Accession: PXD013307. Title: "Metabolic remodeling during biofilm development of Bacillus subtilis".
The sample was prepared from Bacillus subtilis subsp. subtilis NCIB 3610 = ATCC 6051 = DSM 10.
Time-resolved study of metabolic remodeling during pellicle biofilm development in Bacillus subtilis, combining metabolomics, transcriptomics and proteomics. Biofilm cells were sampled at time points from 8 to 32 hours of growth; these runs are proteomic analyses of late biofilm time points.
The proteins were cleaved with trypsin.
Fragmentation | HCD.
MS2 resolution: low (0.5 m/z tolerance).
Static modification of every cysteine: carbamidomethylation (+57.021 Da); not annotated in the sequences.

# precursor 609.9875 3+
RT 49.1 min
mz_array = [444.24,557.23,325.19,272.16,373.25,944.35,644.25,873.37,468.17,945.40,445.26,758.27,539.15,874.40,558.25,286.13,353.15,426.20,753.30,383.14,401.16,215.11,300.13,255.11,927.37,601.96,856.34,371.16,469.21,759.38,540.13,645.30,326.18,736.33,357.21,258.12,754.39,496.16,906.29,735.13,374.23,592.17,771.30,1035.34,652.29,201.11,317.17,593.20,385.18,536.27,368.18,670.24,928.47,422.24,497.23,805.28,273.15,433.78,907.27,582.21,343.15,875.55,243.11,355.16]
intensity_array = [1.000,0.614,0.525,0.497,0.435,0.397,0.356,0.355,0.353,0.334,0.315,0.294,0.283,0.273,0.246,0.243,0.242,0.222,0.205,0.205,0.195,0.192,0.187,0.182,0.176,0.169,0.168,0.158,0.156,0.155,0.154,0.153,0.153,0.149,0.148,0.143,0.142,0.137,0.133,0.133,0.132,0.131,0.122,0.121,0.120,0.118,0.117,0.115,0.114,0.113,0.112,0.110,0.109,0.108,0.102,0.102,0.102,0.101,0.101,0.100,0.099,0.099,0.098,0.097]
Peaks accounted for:
272.16: y2
373.25: y3
444.24: y4
644.25: y6
758.27: y7
873.37: y8
944.35: y9
201.11: b2
258.12: b3
371.16: b4
670.24: b7
771.30: b8
255.11: y2-17
355.16: y3-18
426.20: y4-18
353.15: b4-18
468.17: b5-18
652.29: b7-18
753.30: b8-18
539.15: b6-18 or y5-18
557.23: y5 or b6
374.23: y3 isotope
445.26: y4 isotope
645.30: y6 isotope
759.38: y7 isotope
Ranked matches: {"EAGIDALTLADNSLATPR": "99%"}
Formula: C77H130N22O29
Share of listed intensity explained: 53%
Cleavages seen: 12 of 17
Protein match: Bifunctional homocysteine S-methyltransferase/5,10-methylenetetrahydrofolate reductase (yitJ, O06745)
Position in protein: 344-361
Organism: Bacillus subtilis